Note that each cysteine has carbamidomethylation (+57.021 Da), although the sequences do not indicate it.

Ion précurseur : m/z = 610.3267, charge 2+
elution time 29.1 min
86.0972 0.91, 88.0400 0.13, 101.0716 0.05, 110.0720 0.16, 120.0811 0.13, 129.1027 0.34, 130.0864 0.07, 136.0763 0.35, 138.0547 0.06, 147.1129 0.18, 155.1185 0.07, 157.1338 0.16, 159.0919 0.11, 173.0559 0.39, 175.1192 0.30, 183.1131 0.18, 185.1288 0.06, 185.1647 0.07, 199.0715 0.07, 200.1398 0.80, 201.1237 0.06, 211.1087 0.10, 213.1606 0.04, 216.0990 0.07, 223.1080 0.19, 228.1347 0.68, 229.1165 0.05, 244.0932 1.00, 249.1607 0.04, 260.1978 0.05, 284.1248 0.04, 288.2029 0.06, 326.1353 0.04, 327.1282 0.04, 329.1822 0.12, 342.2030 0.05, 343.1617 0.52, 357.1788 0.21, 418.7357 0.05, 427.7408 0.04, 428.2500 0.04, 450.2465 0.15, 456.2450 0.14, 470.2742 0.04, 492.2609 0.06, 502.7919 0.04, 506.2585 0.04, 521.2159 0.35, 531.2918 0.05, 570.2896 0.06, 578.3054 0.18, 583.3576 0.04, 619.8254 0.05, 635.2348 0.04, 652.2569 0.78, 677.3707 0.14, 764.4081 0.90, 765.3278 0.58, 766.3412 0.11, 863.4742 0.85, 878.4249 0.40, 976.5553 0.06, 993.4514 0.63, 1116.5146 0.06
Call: DGAIVSVQGFAR
Conf.: 99%
Lower-ranked matches: none
Modified residues: none | Chemical formula: C53H86N16O17 | Bond coverage: 8 of 11 | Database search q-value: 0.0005 | Order taken from the database: D1-G2, G9-A11
Labelled peaks:
86.0972 0.91 imm(L/I), 88.0400 0.13 a1, 101.0716 0.05 imm(Q), 110.0720 0.16 unassigned, 120.0811 0.13 imm(F), 129.1027 0.34 unassigned, 130.0864 0.07 unassigned, 136.0763 0.35 unassigned, 138.0547 0.06 unassigned, 147.1129 0.18 unassigned, 155.1185 0.07 unassigned, 157.1338 0.16 internal AI-CO, 159.0919 0.11 unassigned, 173.0559 0.39 b2, 175.1192 0.30 y1, 183.1131 0.18 unassigned, 185.1288 0.06 internal AI, 185.1647 0.07 internal IV-CO, 199.0715 0.07 unassigned, 200.1398 0.80 unassigned, 201.1237 0.06 unassigned, 211.1087 0.10 unassigned, 213.1606 0.04 internal IV, 216.0990 0.07 a3, 223.1080 0.19 unassigned, 228.1347 0.68 unassigned, 229.1165 0.05 unassigned, 244.0932 1.00 b3, 249.1607 0.04 unassigned, 260.1978 0.05 unassigned, 284.1248 0.04 unassigned, 288.2029 0.06 unassigned, 326.1353 0.04 unassigned, 327.1282 0.04 unassigned, 329.1822 0.12 a4, 342.2030 0.05 unassigned, 343.1617 0.52 unassigned, 357.1788 0.21 b4, 418.7357 0.05 unassigned, 427.7408 0.04 unassigned, 428.2500 0.04 a5, 450.2465 0.15 y4, 456.2450 0.14 b5, 470.2742 0.04 unassigned, 492.2609 0.06 unassigned, 502.7919 0.04 unassigned, 506.2585 0.04 unassigned, 521.2159 0.35 unassigned, 531.2918 0.05 unassigned, 570.2896 0.06 unassigned, 578.3054 0.18 y5, 583.3576 0.04 unassigned, 619.8254 0.05 unassigned, 635.2348 0.04 unassigned, 652.2569 0.78 unassigned, 677.3707 0.14 y6, 764.4081 0.90 y7, 765.3278 0.58 unassigned, 766.3412 0.11 unassigned, 863.4742 0.85 y8, 878.4249 0.40 unassigned, 976.5553 0.06 y9, 993.4514 0.63 unassigned, 1116.5146 0.06 unassigned
Likely also present: NLDLIMGCER [z=2] - b2 228.13, b3 343.16, y4 521.22, y5 652.26, y7 878.42, y8 993.45

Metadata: Protease used: trypsin. Run on Q Exactive, fragmented with HCD.